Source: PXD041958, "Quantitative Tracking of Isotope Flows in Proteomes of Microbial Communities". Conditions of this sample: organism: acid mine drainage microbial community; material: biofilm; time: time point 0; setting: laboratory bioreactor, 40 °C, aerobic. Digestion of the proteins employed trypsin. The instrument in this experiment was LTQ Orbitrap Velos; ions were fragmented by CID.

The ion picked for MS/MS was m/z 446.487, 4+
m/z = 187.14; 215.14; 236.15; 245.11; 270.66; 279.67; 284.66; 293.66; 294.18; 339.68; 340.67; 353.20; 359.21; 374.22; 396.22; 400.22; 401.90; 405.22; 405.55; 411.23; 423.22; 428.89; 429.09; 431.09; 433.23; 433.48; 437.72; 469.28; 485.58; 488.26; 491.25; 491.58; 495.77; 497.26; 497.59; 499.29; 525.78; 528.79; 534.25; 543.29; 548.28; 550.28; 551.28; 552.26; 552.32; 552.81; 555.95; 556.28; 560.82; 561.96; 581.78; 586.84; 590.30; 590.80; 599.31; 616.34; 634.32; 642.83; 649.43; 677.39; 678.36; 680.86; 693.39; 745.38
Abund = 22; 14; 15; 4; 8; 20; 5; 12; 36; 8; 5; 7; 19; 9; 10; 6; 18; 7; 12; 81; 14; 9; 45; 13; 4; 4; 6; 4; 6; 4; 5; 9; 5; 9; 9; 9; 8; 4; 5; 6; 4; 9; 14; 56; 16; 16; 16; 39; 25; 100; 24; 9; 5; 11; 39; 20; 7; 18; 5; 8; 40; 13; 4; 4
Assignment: VGKDVSFKEIQEEFK
Posterior probability: 0.99
Modified residues: none | Elemental formula: C81H127N19O26 | Calculated monoisotopic mass: 1781.9200 Da | Matched intensity: 43% | Bond coverage: 10 of 14 | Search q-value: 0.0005 | Observed mass: 1781.919 Da | Residues whose order the peaks leave open: G2-D4, K8-E9, F14-K15
Assignments: 284.66 b6-H2O++ | 293.66 b6++ | 294.18 y2+ | 340.67 y5++ | 400.22 b4+ | 411.23 b11+++ | 423.22 y3+ | 428.89 y10+++ | 495.77 b9++ | 497.26 b13+++ | 497.59 b13+++ M+1 | 499.29 b5+ | 525.78 y8++ | 534.25 y4-H2O+ | 561.96 y14+++ | 590.30 y9-H2O++ | 590.80 y9-NH3++ | 599.31 y9++ | 616.34 b11++ | 634.32 y10-NH3++ | 642.83 y10++ | 680.86 b12++ | 745.38 b13++